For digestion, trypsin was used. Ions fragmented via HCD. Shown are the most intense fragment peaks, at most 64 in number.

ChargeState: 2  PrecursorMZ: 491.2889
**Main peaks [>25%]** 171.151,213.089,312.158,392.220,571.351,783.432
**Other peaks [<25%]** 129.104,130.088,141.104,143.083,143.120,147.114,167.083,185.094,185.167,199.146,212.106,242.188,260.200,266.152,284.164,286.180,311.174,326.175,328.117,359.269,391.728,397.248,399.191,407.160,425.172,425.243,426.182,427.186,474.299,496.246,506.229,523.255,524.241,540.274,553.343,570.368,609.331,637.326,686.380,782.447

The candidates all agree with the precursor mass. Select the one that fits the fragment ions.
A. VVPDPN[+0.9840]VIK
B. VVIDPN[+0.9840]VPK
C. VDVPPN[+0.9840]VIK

A - VVPDPN[+0.9840]VIK.

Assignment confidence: very strong, 99%
Peak labels: 571.351 = y5, 171.151 = a2, 213.089 = int PD, 783.432 = y7, 312.158 = int VPD, 392.220 = y7++, 524.241 = int PDPN[+0.9840]V, 185.094 = int PD-CO, 199.146 = b2, 686.380 = y6, 425.172 = int PDPN[+0.9840], 359.269 = y3, 425.243 = int PN[+0.9840]VI, 147.114 = y1, 260.200 = y2, 637.326 = int PDPN[+0.9840]VI, 130.088 = y1-NH3, 129.104 = y1-H2O, 328.117 = int DPN[+0.9840], 427.186 = int DPN[+0.9840]V, 474.299 = y4, 286.180 = y5++, 242.188 = y2-H2O